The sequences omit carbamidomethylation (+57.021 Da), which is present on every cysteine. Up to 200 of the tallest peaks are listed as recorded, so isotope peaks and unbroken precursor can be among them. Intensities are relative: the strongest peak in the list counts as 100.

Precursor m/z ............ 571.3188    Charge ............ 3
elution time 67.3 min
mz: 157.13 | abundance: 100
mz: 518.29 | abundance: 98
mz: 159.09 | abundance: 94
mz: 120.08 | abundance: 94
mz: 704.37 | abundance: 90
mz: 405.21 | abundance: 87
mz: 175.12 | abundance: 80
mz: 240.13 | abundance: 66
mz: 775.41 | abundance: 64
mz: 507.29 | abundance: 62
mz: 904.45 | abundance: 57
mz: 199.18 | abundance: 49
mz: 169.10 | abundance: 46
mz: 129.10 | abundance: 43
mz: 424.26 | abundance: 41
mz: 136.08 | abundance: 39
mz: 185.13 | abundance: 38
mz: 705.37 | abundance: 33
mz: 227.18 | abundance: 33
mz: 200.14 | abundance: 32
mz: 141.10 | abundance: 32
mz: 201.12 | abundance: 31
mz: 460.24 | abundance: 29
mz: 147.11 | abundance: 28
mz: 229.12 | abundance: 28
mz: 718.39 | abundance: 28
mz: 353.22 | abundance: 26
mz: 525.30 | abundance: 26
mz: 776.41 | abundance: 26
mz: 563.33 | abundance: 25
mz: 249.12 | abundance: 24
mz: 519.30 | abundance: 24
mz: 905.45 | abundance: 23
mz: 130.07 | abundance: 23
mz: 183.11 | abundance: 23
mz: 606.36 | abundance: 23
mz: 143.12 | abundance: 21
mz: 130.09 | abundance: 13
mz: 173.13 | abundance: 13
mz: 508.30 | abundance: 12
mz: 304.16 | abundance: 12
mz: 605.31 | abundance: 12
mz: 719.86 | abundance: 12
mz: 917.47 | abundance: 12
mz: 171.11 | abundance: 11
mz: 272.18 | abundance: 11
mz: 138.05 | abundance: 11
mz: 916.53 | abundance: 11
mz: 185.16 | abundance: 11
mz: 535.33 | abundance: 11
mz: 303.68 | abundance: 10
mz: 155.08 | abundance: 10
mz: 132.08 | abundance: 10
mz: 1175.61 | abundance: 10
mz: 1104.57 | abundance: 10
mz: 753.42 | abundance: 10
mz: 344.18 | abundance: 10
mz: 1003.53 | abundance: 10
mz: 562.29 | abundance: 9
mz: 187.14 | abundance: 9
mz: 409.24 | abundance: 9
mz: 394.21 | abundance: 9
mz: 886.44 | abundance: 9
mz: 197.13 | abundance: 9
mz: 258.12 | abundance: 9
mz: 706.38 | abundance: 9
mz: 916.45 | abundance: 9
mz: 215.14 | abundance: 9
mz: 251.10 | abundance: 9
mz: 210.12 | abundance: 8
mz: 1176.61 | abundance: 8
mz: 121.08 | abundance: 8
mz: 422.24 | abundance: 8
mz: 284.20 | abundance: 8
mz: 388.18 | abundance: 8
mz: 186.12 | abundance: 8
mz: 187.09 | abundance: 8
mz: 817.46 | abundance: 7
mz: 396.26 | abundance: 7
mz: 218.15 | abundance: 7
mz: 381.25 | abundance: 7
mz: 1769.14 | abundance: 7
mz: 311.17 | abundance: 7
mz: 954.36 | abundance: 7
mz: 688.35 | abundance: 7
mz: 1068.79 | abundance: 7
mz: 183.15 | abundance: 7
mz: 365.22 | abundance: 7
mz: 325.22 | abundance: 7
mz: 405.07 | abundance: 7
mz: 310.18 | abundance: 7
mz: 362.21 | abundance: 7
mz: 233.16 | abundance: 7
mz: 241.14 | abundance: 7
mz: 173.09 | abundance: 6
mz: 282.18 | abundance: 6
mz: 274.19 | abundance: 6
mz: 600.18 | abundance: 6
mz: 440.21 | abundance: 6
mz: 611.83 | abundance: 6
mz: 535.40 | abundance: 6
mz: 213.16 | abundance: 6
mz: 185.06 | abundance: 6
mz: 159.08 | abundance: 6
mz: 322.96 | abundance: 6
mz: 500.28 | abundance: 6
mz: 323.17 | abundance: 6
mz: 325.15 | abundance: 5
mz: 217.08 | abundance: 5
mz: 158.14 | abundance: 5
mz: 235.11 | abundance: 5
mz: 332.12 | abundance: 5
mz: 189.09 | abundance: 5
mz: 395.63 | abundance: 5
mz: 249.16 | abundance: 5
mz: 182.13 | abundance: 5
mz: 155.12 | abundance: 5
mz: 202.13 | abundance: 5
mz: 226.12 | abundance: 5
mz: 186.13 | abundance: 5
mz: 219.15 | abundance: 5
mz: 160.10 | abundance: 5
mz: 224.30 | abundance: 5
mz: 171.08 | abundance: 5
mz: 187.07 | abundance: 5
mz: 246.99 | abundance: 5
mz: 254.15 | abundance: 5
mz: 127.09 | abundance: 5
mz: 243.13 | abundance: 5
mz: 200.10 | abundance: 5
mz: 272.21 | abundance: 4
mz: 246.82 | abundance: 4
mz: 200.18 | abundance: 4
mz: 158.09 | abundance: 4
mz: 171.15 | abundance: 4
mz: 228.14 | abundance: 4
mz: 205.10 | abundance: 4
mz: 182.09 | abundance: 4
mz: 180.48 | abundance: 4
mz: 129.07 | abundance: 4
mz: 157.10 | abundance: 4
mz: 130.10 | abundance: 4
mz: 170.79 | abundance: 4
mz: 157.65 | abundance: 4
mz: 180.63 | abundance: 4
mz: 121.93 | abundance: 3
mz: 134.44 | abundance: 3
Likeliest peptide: ALPAALATVEAWLTER
P(correct): 0.99
Formula: C78H126N20O23; Calculated mass: 1710.9305 Da; Mass error: +2.4 ppm; Share of listed intensity explained: 55%; Cleavages seen: 14 of 15; Organism: Aliivibrio salmonicida; Observed mass: 1710.935 Da
Ion assignments: 175.12 -> y1, 304.16 -> y2, 405.21 -> y3, 518.29 -> y4, 704.37 -> y5, 775.41 -> y6, 904.45 -> y7, 1003.53 -> y8, 1104.57 -> y9, 1175.61 -> y10, 185.13 -> b2, 282.18 -> b3, 353.22 -> b4, 424.26 -> b5, 158.09 -> y1-NH3, 388.18 -> y3-NH3, 500.28 -> y4-H2O, 344.18 -> y5-NH3++, 886.44 -> y7-H2O, 157.13 -> a2, 325.22 -> a4, 396.26 -> a5, 141.10 -> internal PA-CO, 155.08 -> internal AT-H2O, 169.10 -> internal PA, 173.09 -> internal AT, 173.13 -> internal TV-CO, 183.11 -> internal TV-H2O, 187.14 -> internal LT-CO, 197.13 -> internal LT-H2O, 201.12 -> internal TV, 215.14 -> internal LT, 229.12 -> internal VE, 240.13 -> internal PAA, 258.12 -> internal AW, 525.30 -> internal PAALAT, 159.09 -> imm W, 158.14 -> a2 isotope, 160.10 -> imm W isotope, 186.13 -> b2 isotope, 202.13 -> internal TV isotope, 241.14 -> internal PAA isotope, 519.30 -> y4 isotope, 705.37 -> y5 isotope, 706.38 -> y5 2nd isotope, 776.41 -> y6 isotope, 905.45 -> y7 isotope, 1176.61 -> y10 isotope

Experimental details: The sample derives from Aliivibrio salmonicida LFI1238. Proteins were proteolysed with trypsin. The spectra come from Q Exactive, and fragmentation was by HCD.